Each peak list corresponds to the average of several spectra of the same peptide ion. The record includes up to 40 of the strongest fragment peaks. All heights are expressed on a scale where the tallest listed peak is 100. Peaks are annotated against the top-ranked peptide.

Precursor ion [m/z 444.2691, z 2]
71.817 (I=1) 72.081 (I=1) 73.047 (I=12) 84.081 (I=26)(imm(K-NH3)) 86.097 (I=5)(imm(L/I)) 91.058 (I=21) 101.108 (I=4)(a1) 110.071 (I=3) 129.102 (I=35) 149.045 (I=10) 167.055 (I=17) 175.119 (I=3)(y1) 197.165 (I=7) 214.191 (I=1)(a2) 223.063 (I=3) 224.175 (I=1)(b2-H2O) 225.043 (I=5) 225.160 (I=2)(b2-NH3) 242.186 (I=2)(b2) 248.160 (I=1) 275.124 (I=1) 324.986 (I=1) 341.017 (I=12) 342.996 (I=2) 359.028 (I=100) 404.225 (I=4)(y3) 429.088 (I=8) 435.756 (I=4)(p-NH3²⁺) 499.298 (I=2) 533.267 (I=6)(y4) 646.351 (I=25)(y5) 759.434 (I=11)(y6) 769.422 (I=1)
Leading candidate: KIIETQR 99%
Mods: none
Theoretical neutral mass: 886.5236 Da
Intensity explained: 28%
Bond coverage: 5 of 6
Protein match: Putative reactive intermediate deaminase TdcF (tdcF, P0AGL2)
Location: 3-9

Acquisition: The material is from Escherichia coli. For these spectra the fragmentation method was HCD.